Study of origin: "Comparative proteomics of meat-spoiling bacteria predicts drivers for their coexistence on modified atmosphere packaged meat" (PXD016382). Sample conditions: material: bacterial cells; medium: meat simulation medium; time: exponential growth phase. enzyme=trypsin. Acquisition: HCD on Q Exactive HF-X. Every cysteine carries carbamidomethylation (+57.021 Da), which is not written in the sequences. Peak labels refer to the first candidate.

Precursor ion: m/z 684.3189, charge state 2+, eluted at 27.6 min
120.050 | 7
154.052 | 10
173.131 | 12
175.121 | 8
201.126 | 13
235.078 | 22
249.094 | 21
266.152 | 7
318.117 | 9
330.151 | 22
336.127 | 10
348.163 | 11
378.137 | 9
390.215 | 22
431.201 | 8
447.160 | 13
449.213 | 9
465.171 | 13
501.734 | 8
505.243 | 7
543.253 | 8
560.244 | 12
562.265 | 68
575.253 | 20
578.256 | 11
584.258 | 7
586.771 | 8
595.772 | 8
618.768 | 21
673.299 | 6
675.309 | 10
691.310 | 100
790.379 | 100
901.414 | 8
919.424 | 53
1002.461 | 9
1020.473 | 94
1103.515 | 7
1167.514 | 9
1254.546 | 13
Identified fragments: y1 +R = 175.121, y3 +NT = 390.215, y4 +D = 505.243, y5 +G = 562.265, y6 +E = 691.310, y7 +V = 790.379, y8 +E = 919.424, y9 +T = 1020.473, y10 +M[+15.9949] = 1167.514, y10(2+) = 584.258, y11 +S = 1254.546, b2 +IS = 201.126, b3 +M[+15.9949] = 348.163, b4 +T = 449.213, b5 +E = 578.256, y6-H2O = 673.299, y8-H2O = 901.414, y9-H2O = 1002.461, y9-H2O(2+) = 501.734, y10-CH4SO = 1103.515, y10-H2O(2+) = 575.253, y11-H2O(2+) = 618.768, b3-H2O = 330.151, b4-H2O = 431.201, b5-H2O = 560.244, a2 = 173.131, precursor-H2O(2+) = 675.309, internal-SM[+15.9949] = 235.078, internal-M[+15.9949]T = 249.094, internal-SM[+15.9949]T-H2O = 318.117, internal-SM[+15.9949]T = 336.127, internal-M[+15.9949]TE = 378.137, internal-SM[+15.9949]TE = 465.171
Possible identities:
#1 ISM[+15.9949]TEVEGDNTR, 99%
Modified residues: oxidation on M3; Matched intensity: 92%; Bond coverage: 10 of 11; Measured neutral mass: 1366.623 Da